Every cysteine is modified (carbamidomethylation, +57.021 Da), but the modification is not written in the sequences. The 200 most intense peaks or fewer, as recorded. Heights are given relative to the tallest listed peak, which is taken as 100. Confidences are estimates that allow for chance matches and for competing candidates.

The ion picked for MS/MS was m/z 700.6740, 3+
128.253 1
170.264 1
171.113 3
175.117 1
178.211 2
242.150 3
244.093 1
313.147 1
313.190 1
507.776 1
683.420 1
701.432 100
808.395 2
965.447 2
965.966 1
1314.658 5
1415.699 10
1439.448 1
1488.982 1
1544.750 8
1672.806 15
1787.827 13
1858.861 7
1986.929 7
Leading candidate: LGAADGAETGGGEGSQGSVARPR - 99%
Mods: none
Error: +0.5 ppm
Share of listed intensity explained: 42%
Bond coverage: 11 of 22
Protein match: Cilia- and flagella-associated protein 36 (LOC113499111, A0A7E5W3T3)
Position in protein: 276-298
Precursor neutral mass: 2099.000 Da
Residues the ladder does not order: G10-E13, G14-P22
Interpreted peaks:
ion	m/z
b2+	171.11
y1+	175.12
b3+	242.15
internal ADG	244.09
b4+	313.19
y10++	507.78
y17++	808.40
y21++	965.45
y14+	1314.66
y15+	1415.70
y16+	1544.75
y18+	1672.81
y19+	1787.83
y20+	1858.86
y22+	1986.93

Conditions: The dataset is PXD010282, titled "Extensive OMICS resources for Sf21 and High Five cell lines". Species in the dataset: Spodoptera frugiperda and Trichoplusia ni. Experimental condition: strain: High Five; material: cells; extract: tryptic peptides, high pH reversed-phase prefractionated; method: MaxQuant Andromeda peak list, HCD FTMS. Peptides were generated by digestion with trypsin. The peak lists were processed by MaxQuant, which moves fragments of known charge to their 1+ m/z.